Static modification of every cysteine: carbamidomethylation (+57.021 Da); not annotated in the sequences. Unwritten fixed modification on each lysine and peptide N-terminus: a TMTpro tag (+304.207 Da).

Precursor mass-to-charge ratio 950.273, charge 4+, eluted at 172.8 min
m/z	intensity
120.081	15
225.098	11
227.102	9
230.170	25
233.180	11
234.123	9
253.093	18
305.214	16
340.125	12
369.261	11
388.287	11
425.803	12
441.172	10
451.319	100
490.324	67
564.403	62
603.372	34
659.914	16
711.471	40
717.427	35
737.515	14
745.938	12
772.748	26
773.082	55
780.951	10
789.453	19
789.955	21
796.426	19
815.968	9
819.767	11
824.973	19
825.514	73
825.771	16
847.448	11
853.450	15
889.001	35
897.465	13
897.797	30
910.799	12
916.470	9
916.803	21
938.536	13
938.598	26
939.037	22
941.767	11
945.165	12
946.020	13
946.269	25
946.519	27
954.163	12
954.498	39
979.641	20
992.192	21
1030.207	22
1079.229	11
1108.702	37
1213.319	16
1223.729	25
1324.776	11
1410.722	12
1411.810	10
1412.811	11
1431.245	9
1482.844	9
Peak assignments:
451.32  y1
564.40  y2
711.47  y3
825.51  y4
938.60  y5
1108.70  y7
1223.73  y8
1324.78  y9
1411.81  y10
1482.84  y11
737.52  b1
369.26  b1++
425.80  b2++
979.64  b3
490.32  b3++
603.37  b5++
659.91  b6++
717.43  b7++
745.94  b8++
789.45  b9++
824.97  b10++
889.00  b11++
938.54  b12++
772.75  b16+++
796.43  b17+++
897.47  b20+++
916.47  b21+++
954.16  b22+++
815.97  b10-H2O++
946.02  parent-NH3++++
225.10  internal SH
227.10  internal EP
253.09  internal HD
340.13  internal SHD
441.17  internal TSHD
120.08  Imm-F
305.21  intact tag
773.08  b16+++ 13C
789.96  b9++ 13C
897.80  b20+++ 13C
916.80  b21+++ 13C
939.04  b12++ 13C
946.27  parent-NH3++++ 13C
946.52  parent-NH3++++ 13C2
954.50  b22+++ 13C
1412.81  y10 13C
Best hit: KIEPELDGSAQVTSHDASTN(+0.98)GLINFIK (confidence 0.99)
Modified residues: deamidation on N20 | Chemical formula: C149[13C]21H276N36[15N]6O54 | Calculated mass: 3797.0669 Da | Cleavages seen: 22 of 26 | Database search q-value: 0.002 | From protein: Glucose-6-phosphate isomerase (GPI, P06744) | Organism: Homo sapiens | Observed mass: 3797.063 Da | Residues whose order the peaks leave open: P4-E5, T13-D16

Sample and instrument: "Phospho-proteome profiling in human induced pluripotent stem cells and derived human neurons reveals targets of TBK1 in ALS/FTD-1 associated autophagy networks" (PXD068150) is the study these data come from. Sample species: Homo sapiens. Sample conditions: method: TMTpro 18-plex, Orbitrap HCD MS2. The protease here was trypsin. Ions fragmented via HCD.